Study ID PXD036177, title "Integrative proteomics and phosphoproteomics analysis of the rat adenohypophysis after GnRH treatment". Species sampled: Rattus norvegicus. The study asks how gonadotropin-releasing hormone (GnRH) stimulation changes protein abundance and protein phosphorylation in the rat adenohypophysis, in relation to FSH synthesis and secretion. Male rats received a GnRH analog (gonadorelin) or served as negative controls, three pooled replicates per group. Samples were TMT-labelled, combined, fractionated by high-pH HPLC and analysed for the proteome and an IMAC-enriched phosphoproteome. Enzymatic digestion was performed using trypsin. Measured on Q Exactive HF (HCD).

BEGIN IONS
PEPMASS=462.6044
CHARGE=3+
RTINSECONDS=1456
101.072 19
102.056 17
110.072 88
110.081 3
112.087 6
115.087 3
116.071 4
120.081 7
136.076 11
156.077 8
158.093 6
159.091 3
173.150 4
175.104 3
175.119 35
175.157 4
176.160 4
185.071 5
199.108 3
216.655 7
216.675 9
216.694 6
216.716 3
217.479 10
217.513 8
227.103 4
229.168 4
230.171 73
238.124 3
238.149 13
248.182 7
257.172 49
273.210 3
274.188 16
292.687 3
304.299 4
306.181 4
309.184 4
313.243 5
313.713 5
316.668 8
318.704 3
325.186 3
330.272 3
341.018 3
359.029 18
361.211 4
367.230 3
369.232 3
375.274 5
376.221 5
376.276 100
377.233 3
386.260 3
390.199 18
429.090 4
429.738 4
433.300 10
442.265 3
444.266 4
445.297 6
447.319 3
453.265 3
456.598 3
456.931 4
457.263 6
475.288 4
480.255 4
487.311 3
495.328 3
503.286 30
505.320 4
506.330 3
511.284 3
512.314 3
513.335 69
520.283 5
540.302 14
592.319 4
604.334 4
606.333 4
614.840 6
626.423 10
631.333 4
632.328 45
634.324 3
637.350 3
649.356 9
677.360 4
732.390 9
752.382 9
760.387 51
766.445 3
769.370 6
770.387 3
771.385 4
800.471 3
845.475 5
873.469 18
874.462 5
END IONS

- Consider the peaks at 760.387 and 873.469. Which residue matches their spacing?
  They sit 113.082 apart, and that matches leucine or isoleucine (L/I) (residue mass 113.084).

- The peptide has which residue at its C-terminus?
  K, that is, lysine.

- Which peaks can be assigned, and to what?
  101.072 = Q immonium; 102.056 = E immonium; 110.072 = H immonium; 230.171 = cleaved tag; 257.172 = y(2)^2+; 313.713 = y(3)^2+; 369.232 = y(4)-17^2+; 376.276 = y(1); 390.199 = b(1); 442.265 = y(5)^2+; 456.598 = prec-18^3+; 456.931 = prec-17^3+; 457.263 = prec-17^3+ isotope; 475.288 = a(2); 495.328 = y(2)-18; 503.286 = b(2); 513.335 = y(2); 604.334 = a(3); 626.423 = y(3); 632.328 = b(3); 732.390 = a(4); 760.387 = b(4); 845.475 = a(5); 873.469 = b(5)

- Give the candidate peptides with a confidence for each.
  {"[+229.1629]-C[+57.0215]IEQLHK[+229.1629]": "high"}

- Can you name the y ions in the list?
  y1, y2, y3 and y5.

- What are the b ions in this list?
  b1, b2, b3, b4 and b5.